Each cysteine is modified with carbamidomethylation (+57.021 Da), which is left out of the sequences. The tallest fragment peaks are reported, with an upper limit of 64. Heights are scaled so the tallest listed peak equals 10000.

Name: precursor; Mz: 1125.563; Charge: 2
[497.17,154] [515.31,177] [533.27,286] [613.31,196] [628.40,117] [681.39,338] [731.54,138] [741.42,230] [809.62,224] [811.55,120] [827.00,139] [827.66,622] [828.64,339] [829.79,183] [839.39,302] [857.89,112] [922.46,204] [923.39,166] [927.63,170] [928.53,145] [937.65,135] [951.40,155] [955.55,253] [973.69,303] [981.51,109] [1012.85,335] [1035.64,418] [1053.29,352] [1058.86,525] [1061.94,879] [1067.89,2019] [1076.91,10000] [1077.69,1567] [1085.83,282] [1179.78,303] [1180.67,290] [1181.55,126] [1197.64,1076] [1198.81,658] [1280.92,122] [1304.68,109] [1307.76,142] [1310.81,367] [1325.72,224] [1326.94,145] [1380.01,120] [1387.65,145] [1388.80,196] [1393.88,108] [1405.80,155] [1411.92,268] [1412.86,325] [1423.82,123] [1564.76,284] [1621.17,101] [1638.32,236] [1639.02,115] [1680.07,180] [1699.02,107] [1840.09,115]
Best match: RSS(ph)SDLITLPATTPPCPTKK
Assignment confidence: 0.40
Not ruled out: RS(ph)SSDLITLPATTPPCPTKK (0.40); RSSS(ph)DLITLPATTPPCPTKK (0.15)
Protein: SH3 and PX domain-containing protein 2A (SH3PXD2A, Q5TCZ1); Species: Homo sapiens; Neutral mass: 2249.111 Da
Labelled peaks, assuming the first: 1076.91 [precursor-H3PO4^2]; 1197.64 [y11]; 1198.81 [y11 iso1]; 827.66 [y7]; 1035.64 [b9-H2O]; 1310.81 [y12]; 828.64 [y7 iso1]; 1179.78 [y11-H2O]; 839.39 [b7]; 1411.92 [y13]; 955.55 [b9-H3PO4]; 741.42 [b7-H3PO4]; 1325.72 [b13-H3PO4]; 922.46 [b8-H2O]; 1680.07 [b16-H3PO4]; 515.31 [b5-H3PO4]; 628.40 [b6-H3PO4]

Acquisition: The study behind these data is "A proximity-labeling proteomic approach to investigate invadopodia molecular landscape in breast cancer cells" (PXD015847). The biological material was derived from Homo sapiens. Recorded for this sample: strain: MDA-MB-231; material: cells; extract: avidin pulldown of biotinylated proteins. Proteins were proteolysed with trypsin. The peptides were measured on LTQ Orbitrap Velos. Fragments were measured at unit resolution, so match them within 0.5 m/z.